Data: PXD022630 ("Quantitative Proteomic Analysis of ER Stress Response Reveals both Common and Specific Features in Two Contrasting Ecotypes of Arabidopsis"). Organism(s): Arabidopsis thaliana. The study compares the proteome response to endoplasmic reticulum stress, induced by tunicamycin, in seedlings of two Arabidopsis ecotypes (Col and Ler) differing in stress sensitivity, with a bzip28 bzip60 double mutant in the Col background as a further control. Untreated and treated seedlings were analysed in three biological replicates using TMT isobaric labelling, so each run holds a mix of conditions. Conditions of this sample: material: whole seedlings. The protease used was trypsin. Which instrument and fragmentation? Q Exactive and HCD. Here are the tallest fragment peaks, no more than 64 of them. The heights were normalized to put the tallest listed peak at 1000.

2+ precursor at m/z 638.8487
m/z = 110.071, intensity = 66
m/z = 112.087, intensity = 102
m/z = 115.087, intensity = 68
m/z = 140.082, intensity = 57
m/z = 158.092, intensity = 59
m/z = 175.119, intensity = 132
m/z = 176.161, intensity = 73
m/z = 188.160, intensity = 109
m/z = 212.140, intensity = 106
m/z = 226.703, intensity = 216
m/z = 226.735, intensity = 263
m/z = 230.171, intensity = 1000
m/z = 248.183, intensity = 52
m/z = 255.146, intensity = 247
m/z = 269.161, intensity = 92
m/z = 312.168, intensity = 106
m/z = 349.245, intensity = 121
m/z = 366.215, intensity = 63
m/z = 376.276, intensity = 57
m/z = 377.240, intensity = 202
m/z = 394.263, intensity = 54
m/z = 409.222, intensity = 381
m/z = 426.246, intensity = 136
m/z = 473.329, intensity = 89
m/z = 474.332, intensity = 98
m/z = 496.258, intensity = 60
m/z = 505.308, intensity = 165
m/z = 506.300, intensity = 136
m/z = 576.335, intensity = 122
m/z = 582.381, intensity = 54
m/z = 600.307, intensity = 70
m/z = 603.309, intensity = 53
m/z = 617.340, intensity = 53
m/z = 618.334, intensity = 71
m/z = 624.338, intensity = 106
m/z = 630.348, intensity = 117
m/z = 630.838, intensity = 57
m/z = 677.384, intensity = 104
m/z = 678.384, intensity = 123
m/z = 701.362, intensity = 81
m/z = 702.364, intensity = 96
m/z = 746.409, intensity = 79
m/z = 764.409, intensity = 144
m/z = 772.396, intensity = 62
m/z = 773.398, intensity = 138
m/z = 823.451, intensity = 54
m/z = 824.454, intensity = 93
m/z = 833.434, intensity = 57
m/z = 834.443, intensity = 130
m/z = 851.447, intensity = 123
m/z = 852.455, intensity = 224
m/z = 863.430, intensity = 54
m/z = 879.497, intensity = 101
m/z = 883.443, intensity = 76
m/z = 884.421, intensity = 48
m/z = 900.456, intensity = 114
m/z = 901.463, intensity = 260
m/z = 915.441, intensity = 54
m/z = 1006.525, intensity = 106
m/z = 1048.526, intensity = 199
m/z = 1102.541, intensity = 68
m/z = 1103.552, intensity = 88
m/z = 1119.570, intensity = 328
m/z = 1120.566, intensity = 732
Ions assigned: 112.087: imm(R-NH3), 158.092: y1-NH3, 175.119: y1, 230.171: intact tag, 255.146: y2-NH3, 312.168: y3-NH3, 349.245: a1, 377.240: b1, 409.222: y4-NH3, 426.246: y4, 496.258: y5-NH3, 576.335: b3, 600.307: y6, 677.384: b4, 701.362: y7, 746.409: b5-H2O, 764.409: b5, 772.396: y8, 823.451: a6, 833.434: b6-H2O, 851.447: b6, 900.456: y9
Best candidate: [TMT6plex]-FQATSSPGPR (0.90)
Modified residues: a TMT 6/10/11-plex tag on the N-terminus
Molecular formula: C53[13C]4H90N15[15N]O17
Bonds covered: 7 of 9
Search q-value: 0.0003